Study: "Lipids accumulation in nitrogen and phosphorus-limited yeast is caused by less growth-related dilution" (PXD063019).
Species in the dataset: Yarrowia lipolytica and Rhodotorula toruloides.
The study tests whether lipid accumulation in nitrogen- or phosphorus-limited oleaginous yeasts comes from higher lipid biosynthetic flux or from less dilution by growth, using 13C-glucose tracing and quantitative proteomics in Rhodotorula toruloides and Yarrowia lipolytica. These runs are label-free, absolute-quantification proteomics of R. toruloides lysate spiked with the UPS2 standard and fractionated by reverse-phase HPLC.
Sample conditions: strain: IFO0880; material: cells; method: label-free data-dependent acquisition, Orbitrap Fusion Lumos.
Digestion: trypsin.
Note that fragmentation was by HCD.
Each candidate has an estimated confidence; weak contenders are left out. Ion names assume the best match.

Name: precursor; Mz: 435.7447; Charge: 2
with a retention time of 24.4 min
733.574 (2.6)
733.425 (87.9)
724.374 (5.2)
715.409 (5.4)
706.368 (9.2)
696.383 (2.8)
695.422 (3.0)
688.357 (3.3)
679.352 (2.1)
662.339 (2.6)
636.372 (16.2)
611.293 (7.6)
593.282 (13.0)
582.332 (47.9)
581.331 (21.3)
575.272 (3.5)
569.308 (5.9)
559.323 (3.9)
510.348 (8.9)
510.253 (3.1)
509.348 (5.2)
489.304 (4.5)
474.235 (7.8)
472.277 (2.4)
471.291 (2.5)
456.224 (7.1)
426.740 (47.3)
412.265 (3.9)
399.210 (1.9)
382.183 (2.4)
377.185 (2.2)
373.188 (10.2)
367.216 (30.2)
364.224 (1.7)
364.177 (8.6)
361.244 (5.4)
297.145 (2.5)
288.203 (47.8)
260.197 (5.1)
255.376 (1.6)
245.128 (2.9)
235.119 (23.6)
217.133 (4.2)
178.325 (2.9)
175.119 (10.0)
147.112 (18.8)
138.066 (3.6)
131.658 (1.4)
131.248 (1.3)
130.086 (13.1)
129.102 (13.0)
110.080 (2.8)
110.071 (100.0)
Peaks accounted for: 147.112 = y1 +K, 260.197 = y2 +L, 361.244 = y3 +T, 489.304 = y4 +Q, 636.372 = y5 +F, 733.425 = y6 +P, 367.216 = y6(2+), 235.119 = b2 +HP, 382.183 = b3 +F, 611.293 = b5 +QT, 724.374 = b6 +L, 129.102 = y1-18, 130.086 = y1-17, 471.291 = y4-18, 472.277 = y4-17, 715.409 = y6-18, 364.177 = b3-18, 593.282 = b5-18, 297.145 = b5-18(2+), 706.368 = b6-18, 696.383 = a6, 426.740 = precursor-18(2+), 217.133 = internal-PF-28, 245.128 = internal-PF, 373.188 = internal-PFQ, 377.185 = internal-FQT, 474.235 = internal-PFQT, 110.071 = imm(H)
ID: HPFQTLK
Confidence: confident, 99%
Intensity explained: 69%
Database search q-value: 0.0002
Observed mass: 869.475 Da
Order not fixed by the main ion series: none